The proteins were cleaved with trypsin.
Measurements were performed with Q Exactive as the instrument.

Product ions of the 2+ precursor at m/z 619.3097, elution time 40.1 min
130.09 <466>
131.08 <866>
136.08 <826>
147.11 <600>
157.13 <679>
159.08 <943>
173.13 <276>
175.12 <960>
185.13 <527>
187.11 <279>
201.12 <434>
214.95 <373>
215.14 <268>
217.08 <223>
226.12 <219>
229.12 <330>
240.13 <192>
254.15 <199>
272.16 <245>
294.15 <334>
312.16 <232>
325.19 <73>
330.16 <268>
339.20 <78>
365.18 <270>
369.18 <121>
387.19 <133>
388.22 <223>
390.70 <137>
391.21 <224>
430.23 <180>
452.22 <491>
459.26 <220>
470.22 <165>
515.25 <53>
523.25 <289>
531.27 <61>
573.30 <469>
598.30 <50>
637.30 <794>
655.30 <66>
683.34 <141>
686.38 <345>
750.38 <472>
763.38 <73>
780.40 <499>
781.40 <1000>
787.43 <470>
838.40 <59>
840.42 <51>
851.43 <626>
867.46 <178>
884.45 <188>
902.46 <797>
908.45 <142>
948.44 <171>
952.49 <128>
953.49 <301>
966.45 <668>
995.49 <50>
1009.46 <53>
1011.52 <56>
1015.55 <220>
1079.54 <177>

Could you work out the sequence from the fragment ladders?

In neutral form, the 2+ precursor at m/z 619.3097 has a mass of 1236.605 Da.

Stepping through the y ions from the C-terminus, beginning from water plus a proton (19.018):
y1 147.11: +128.09 = K
y2 294.15: +147.04 = M(+15.99)
y3 365.18: +71.03 = A
y4 452.22: +87.04 = S
y5 523.25: +71.03 = A
y6 637.30: +114.05 = N
y7 750.38: +113.08 = L/I
y8 851.43: +101.05 = T
y9 966.45: +115.02 = D
y10 1079.54: +113.09 = L/I
Remainder from the last y ion to MH+: 158.07 = maybe A + S, or G + T; order not shown

b fragments, read from the N-terminus, starting with one proton (1.007):
b2 159.08: +158.07 = maybe A + S, or G + T; order not shown
b3 272.16: +113.08 = L/I
b4 387.19: +115.03 = D

Combined: {158.07}LDTLNASAM(ox)K. These steps give only the mass of each gap. Any L could be I.

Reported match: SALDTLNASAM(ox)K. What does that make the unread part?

- SA: calculated 158.069, observed 158.07
Its calculated mass is 1236.602 Da, and the precursor gives 1236.605.

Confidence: 0.99
Ion assignments:
147.11 → y1
294.15 → y2
365.18 → y3
452.22 → y4
523.25 → y5
637.30 → y6
750.38 → y7
851.43 → y8
966.45 → y9
1079.54 → y10
159.08 → b2
272.16 → b3
387.19 → b4
130.09 → y1-NH3
388.22 → y4-CH4SO
459.26 → y5-CH4SO
573.30 → y6-CH4SO
686.38 → y7-CH4SO
787.43 → y8-CH4SO
902.46 → y9-CH4SO
948.44 → y9-H2O
1015.55 → y10-CH4SO
531.27 → y10-H2O^2
254.15 → b3-H2O
369.18 → b4-H2O
470.22 → b5-H2O
131.08 → a2
312.16 → internal LDT-H2O
330.16 → internal LDT